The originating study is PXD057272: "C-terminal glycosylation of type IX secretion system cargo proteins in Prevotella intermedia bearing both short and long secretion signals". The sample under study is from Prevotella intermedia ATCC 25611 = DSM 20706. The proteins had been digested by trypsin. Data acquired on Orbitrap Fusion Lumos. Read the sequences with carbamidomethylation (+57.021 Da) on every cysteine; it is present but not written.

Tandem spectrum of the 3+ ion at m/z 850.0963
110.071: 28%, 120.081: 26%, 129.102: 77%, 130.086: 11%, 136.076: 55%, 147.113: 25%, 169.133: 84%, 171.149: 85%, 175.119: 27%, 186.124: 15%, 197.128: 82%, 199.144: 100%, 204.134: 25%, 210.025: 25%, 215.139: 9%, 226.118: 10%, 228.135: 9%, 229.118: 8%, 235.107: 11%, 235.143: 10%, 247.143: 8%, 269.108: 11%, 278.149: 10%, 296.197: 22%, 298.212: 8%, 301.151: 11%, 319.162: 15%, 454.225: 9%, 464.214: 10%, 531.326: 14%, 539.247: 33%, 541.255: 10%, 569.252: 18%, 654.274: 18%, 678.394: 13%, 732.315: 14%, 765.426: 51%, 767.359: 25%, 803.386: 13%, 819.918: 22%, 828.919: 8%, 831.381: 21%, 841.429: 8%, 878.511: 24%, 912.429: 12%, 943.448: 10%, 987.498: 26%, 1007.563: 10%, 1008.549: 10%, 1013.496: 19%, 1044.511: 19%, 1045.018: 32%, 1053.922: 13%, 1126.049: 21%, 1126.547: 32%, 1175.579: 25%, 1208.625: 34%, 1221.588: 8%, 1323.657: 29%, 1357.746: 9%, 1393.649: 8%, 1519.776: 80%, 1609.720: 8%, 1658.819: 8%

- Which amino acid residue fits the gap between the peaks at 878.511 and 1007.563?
  A difference of 129.052 is observed; it matches glutamate (E), residue mass 129.043.

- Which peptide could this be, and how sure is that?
  VVVYDGKMHPVDSNELSFTLAAR
Confidence: 99%

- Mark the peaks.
  110.07 → imm(H)
120.08 → imm(F)
136.08 → imm(Y)
169.13 → int(PV-28)
171.15 → a2
175.12 → y1
186.12 → int(GK)
197.13 → int(PV)
199.14 → b2
215.14 → int(TL)
235.11 → int(SF)
269.11 → int(MH)
298.21 → b3
301.15 → int(DGK)
454.23 → int(GKMH)
464.21 → int(YDGK)
531.33 → y5
678.39 → y6
765.43 → y7
819.92 → y15-18^2
828.92 → y15^2
878.51 → y8
1007.56 → y9
1044.51 → y19^2
1045.02 → y19^2 13C
1126.05 → y20^2
1126.55 → y20^2 13C
1175.58 → y21^2
1208.63 → y11
1323.66 → y12
1519.78 → y14